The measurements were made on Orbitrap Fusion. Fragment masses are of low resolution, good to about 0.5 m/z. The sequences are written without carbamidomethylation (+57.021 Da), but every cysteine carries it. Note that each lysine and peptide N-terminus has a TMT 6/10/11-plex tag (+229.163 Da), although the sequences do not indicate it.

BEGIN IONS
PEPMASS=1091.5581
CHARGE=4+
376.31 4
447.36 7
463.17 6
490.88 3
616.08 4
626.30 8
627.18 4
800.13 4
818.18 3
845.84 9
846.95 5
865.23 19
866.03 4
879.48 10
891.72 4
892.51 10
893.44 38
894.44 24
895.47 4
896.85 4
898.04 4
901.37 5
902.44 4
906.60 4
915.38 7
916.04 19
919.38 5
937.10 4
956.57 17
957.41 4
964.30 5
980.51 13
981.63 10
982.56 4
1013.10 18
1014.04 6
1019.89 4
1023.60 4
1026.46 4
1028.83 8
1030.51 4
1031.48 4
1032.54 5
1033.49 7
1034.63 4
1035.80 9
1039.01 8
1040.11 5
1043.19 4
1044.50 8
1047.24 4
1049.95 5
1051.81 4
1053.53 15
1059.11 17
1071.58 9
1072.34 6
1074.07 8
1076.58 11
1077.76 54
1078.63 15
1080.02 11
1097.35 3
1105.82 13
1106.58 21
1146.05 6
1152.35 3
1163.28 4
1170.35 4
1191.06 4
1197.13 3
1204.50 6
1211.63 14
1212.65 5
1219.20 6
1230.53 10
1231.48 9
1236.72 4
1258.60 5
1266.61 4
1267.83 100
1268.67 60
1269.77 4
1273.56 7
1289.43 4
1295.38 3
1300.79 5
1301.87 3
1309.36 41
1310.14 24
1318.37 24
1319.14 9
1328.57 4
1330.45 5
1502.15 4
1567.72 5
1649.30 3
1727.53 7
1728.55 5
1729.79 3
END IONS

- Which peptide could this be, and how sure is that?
  KLDDQS(ph)EDEALELEGPLITPGSGSIYSSPGLYSK, 0.95

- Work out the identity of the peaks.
  b18(2+) 1267.83 | b19-H2O(2+) 1309.36 | y6 893.44 | b19(2+) 1318.37 | y6 isotope 894.44 | y15(2+) 865.23 | b13(2+) 1013.10 | b12(2+) 956.57 | y7 980.51 | y20(2+) or b16-H3PO4(2+) 1105.82 | y7 isotope 981.63 | y9 1230.53 | y9 isotope 1231.48 | y3 626.30 | y2 463.17 | y3 isotope 627.18 | y1 376.31

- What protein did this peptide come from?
  Fermitin family homolog 2 (FERMT2, Q96AC1), residues 154 to 187.

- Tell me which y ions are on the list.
  y1, y2, y3, y6, y7, y9 and y15.